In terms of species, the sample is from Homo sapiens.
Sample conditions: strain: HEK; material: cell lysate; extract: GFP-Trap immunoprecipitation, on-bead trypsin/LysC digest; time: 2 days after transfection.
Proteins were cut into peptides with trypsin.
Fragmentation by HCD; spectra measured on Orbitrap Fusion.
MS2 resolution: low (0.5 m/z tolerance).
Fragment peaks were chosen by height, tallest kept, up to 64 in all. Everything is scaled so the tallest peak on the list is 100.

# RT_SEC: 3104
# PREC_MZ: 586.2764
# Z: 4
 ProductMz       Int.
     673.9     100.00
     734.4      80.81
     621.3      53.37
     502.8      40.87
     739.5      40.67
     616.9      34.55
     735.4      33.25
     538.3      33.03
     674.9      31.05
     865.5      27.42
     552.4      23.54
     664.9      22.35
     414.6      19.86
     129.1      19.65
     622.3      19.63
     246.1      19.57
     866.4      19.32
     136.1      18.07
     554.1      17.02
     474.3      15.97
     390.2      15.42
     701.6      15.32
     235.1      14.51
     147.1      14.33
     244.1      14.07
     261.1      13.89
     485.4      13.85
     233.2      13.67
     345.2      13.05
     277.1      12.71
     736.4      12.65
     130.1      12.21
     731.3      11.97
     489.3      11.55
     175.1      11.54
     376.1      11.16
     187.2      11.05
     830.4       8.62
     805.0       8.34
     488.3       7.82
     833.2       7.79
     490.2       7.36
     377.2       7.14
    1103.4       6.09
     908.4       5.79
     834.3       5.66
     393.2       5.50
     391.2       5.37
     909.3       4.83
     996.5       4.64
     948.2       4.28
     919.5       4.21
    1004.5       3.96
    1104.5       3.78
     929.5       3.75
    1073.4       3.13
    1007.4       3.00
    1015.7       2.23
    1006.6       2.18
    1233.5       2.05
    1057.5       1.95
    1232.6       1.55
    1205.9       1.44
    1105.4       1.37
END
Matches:
1. MNGHHQQNGVENMMLFEVVK [confident]
PTMs: none
Mass error: -0.0 ppm
Explained intensity: 61%
Cleavages seen: 12 of 19
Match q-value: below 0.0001
From protein: Cohesin subunit SA-2 (STAG2, Q8N3U4)
Protein positions: 70-89
Precursor neutral mass: 2341.076 Da
Stretches of unproven order: M1-Q7, N8-G9
Marked peaks:
  129.1 y1-H2O
  147.1 y1
  246.1 y2
  345.2 y3
  474.3 y4
  502.8 b9++
  552.4 b10++
  616.9 b11++
  621.3 y5
  622.3 y5 M+1
  664.9 b12-H2O++
  673.9 b12++
  734.4 y6
  735.4 y6 M+1
  739.5 b13++
  805.0 b14++
  833.2 b7
  865.5 y7
  866.4 y7 M+1
  919.5 a8
  996.5 y8
  1004.5 b9
  1103.4 b10
  1104.5 b10 M+1
  1232.6 b11